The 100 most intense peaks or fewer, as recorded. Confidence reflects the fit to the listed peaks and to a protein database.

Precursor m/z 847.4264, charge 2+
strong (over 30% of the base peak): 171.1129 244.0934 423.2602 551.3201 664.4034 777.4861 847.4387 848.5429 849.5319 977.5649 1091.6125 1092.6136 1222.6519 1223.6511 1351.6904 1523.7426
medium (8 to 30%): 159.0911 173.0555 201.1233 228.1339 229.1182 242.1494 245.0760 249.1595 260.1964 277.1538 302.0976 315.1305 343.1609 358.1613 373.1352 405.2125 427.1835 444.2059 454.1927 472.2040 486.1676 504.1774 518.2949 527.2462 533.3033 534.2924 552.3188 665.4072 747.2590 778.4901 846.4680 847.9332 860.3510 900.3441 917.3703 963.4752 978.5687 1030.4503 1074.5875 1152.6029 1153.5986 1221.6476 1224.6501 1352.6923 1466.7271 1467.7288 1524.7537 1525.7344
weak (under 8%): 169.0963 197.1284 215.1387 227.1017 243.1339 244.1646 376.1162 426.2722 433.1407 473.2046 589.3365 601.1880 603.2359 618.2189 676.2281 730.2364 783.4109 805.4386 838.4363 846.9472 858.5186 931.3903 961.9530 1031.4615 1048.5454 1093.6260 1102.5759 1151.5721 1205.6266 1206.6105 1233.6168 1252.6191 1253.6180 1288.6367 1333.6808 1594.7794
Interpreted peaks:
1091.6125 → y9
664.4034 → y5
1222.6519 → y10
551.3201 → y4
171.1129 → b2
423.2602 → y3
977.5649 → y8
1092.6136 → y9 isotope
1523.7426 → y13
777.4861 → y6
1223.6511 → y10 isotope
244.0934 → NE internal
1351.6904 → y11
665.4072 → y5 isotope
302.0976 → GDE internal
373.1352 → AGDE internal
343.1609 → b4
260.1964 → y2
534.2924 → y4-NH3
1524.7537 → y13 isotope
228.1339 → b3
978.5687 → y8 isotope
504.1774 → EMNE internal
472.2040 → b5
778.4901 → y6 isotope
405.2125 → IQY internal
249.1595 → YI-CO internal
552.3188 → y4 isotope
173.0555 → GD internal
1352.6923 → y11 isotope
245.0760 → DE internal
917.3703 → b9
1074.5875 → y9-NH3
444.2059 → a5
242.1494 → IQ internal
1466.7271 → y12
1224.6501 → y10 2nd isotope
1030.4503 → b10
900.3441 → b9-NH3
315.1305 → NEA internal
277.1538 → YI internal
1467.7288 → y12 isotope
454.1927 → b5-H2O
518.2949 → IIQY internal
1093.6260 → y9 2nd isotope
1594.7794 → y14
1333.6808 → y11-H2O
1205.6266 → y10-NH3
1031.4615 → b10 isotope
426.2722 → AIIQ internal
473.2046 → b5 isotope
376.1162 → DEM internal
433.1407 → GDEM internal
Proposed peptide: VAGDEMNEAIIQYIK, 0.99
Modifications: none
Molecular formula: C74H120N18O25S
Monoisotopic mass: 1692.8393 Da
Precursor mass error: -0.6 ppm
Observed mass: 1692.838 Da
Residues whose order the peaks leave open: E8-A9, I14-K15

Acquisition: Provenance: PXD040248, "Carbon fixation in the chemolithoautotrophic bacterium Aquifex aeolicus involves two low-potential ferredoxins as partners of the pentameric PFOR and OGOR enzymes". Sample source (organism): Aquifex aeolicus. Sample details: strain: VF5; material: cells; medium: SME mineral medium with thiosulfate under H2/CO2; time: late exponential phase; extract: total protein extract (5% SDS), S-Trap digestion. The digestion used trypsin. Spectra were recorded on Q Exactive using HCD fragmentation.